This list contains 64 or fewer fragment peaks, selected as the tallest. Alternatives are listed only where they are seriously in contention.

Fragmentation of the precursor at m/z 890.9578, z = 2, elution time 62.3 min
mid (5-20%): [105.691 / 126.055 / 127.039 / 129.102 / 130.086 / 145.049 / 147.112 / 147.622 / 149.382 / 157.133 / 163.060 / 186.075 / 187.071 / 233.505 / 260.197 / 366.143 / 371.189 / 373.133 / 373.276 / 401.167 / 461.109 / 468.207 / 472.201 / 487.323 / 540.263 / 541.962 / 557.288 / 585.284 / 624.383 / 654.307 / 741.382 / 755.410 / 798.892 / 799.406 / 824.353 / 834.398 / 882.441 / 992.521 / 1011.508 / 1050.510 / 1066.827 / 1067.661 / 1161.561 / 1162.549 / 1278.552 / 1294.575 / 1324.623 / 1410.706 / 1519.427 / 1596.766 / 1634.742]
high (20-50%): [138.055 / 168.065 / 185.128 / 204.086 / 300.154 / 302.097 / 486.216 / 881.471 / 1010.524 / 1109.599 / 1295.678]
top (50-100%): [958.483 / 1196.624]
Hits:
  LADADVSVEEQHNLLK | almost certain
PTMs: none
Monoisotopic mass: 1779.9003 Da
Matched intensity: 61%
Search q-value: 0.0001
Order not fixed by the main ion series: E10-Q11
Identified fragments: 129.102 -> y1-H2O, 130.086 -> y1-NH3, 147.112 -> y1, 157.133 -> a2, 185.128 -> b2, 187.071 -> internal AD, 260.197 -> y2, 300.154 -> b3, 302.097 -> internal DAD, 371.189 -> b4, 373.133 -> internal ADAD, 373.276 -> y3, 401.167 -> internal DADV, 468.207 -> b5-H2O, 486.216 -> b5, 487.323 -> y4, 557.288 -> a6, 585.284 -> b6, 624.383 -> y5, 654.307 -> b7-H2O, 741.382 -> y13++, 798.892 -> y14++, 834.398 -> y15++, 881.471 -> y7, 882.441 -> precursor-NH3++, 992.521 -> y8-H2O, 1010.524 -> y8, 1109.599 -> y9, 1196.624 -> y10, 1294.575 -> b12, 1295.678 -> y11, 1410.706 -> y12, 1596.766 -> y14

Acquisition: The sample was obtained from Marchantia polymorpha. Thalli with rhizoids ground, urea/DTT extraction, chloroform-methanol precipitation, trypsin digest; pooled library SCX StageTip fractionation; EASY-nLC 1200 C18 nanoLC, Q Exactive Plus, data-dependent Top15 HCD. The sample: run type: fraction series; material: thallus with rhizoids; pooled conditions: Tak-1, Tak-2, Mpfer-1, Mpmri-1; extract: strong cation exchange fractionation; fraction: SCX fraction 6. The digestion used trypsin. Data were collected with HCD fragmentation on Q Exactive Plus.